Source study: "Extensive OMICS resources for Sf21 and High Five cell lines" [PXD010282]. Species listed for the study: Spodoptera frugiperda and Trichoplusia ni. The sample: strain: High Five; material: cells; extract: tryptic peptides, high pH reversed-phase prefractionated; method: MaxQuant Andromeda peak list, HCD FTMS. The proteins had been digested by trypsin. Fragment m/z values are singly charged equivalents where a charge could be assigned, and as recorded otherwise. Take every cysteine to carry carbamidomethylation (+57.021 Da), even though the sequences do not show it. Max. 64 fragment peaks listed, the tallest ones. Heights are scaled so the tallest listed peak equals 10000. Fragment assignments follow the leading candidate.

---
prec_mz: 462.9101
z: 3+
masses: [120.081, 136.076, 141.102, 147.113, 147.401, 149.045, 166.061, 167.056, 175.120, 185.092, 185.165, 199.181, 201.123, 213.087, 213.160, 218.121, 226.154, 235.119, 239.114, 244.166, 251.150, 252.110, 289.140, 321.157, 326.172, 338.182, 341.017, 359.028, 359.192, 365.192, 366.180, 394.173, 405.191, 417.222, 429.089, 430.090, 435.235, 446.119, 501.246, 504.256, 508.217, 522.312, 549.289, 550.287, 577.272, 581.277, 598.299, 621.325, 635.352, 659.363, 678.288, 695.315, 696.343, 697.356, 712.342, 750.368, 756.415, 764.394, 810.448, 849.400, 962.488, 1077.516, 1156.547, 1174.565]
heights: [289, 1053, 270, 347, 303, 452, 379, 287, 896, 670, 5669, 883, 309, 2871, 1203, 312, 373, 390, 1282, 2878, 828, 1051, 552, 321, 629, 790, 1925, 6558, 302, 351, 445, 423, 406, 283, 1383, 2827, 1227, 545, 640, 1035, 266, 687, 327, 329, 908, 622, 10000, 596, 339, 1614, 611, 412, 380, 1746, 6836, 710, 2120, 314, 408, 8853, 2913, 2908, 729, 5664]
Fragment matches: 175.120 (y(1)); 338.182 (y(2)); 501.246 (y(3)); 598.299 (y(4)); 712.342 (y(5)); 849.400 (y(6)); 962.488 (y(7)); 1077.516 (y(8)); 1174.565 (y(9)); 213.160 (b(2)); 321.157 (y(2)-NH3); 581.277 (y(4)-NH3); 695.315 (y(5)-NH3); 1156.547 (y(9)-H2O); 185.165 (a(2)); 185.092 (PD-CO internal); 213.087 (PD internal); 251.150 (IH internal); 252.110 (HN internal); 326.172 (LPD internal); 365.192 (IHN internal); 366.180 (DIH internal); 577.272 (PDIHN internal); 136.076 (imm Y)
Possible peptides:
* VLPDIHNPYYR - 0.99
PTMs: none
Molecular formula: C65H95N17O17
Calculated mass: 1385.7092 Da
Intensity explained: 61%
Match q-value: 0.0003
Residues the ladder does not order: V1-L2